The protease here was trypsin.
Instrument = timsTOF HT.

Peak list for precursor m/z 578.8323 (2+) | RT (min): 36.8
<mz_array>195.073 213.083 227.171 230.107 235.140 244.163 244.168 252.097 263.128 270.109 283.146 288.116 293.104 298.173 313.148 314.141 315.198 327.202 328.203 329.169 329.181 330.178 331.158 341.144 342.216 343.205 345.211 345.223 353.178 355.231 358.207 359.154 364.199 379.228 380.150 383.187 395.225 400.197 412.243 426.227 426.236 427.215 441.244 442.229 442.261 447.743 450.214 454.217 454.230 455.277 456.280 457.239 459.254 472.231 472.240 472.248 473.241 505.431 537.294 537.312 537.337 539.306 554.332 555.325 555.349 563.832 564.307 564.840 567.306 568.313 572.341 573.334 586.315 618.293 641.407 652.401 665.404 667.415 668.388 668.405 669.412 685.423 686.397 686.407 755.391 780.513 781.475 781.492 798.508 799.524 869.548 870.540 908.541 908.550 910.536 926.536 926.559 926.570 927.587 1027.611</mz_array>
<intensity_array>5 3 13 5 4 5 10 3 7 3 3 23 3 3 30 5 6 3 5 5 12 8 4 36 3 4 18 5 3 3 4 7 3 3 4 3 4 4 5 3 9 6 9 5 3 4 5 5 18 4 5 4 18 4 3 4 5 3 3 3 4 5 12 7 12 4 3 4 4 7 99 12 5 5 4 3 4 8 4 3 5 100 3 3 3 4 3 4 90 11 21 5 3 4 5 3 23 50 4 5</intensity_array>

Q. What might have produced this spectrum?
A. ETGALILNTPK
Posterior probability: 99%

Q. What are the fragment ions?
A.
ion	m/z
b(2)-H2O	213.083
y(2)	244.163
b(3)-H2O	270.109
b(3)	288.116
internal NTP	313.148
y(3)-H2O	327.202
internal LNT	329.181
a(4)	331.158
b(4)-H2O	341.144
y(3)	345.211
internal GALI	355.231
b(4)	359.154
internal LNTP	426.236
y(4)-H2O	441.244
y(4)-NH3	442.229
b(5)-H2O	454.230
y(9)-NH3 2+	455.277
y(4)	459.254
b(5)	472.240
y(5)-H2O	554.332
b(6)-H2O	567.306
y(5)	572.341
y(6)-H2O	667.415
y(6)-NH3	668.405
y(6)	685.423
y(7)-NH3	781.475
y(7)	798.508
y(8)	869.548
y(9)-H2O	908.550
y(9)	926.570
y(10)	1027.611

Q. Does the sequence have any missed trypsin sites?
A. Count: 0.